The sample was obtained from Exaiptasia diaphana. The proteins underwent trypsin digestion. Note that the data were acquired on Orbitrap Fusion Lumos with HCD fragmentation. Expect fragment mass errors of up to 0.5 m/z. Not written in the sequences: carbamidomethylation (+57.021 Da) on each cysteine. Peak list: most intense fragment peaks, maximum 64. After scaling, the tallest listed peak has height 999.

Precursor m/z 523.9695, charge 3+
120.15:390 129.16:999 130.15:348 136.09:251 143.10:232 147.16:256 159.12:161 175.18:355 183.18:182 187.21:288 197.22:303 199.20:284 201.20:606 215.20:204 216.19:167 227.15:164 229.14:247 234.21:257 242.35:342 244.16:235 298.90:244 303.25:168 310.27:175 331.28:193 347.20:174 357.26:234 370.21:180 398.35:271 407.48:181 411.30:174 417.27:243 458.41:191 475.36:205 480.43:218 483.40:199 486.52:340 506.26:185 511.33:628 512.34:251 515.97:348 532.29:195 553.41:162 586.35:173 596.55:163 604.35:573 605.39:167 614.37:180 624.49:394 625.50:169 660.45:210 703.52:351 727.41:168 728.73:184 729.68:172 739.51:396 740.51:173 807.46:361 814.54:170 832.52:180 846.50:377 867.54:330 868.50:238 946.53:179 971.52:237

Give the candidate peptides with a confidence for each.
IRQLLDQVEQISK (0.99)

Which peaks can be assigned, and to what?
147.16: y1 +K, 234.21: y2 +S, 347.20: y3 +I, 475.36: y4 +Q, 604.35: y5 +E, 703.52: y6 +V, 946.53: y8 +DQ, 486.52: y12(3+), 398.35: b3 +IRQ, 511.33: b4 +L, 624.49: b5 +L, 739.51: b6 +D, 867.54: b7 +Q, 129.16: y1-H2O, 586.35: y5-H2O, 242.35: a2, 483.40: a4, 512.34: b4 isotope, 605.39: y5 isotope, 625.50: b5 isotope, 740.51: b6 isotope

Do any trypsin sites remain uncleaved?
1, on the C-terminal side of R2.

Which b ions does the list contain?
b3, b4, b5, b6 and b7.

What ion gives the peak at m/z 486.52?
That's y12(3+) at m/z 486.52, in other words the last 12 residues (RQLLDQVEQISK), charge 3+.

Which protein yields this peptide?
GOLD domain-containing protein (A0A913X3X1), residues 150 to 162.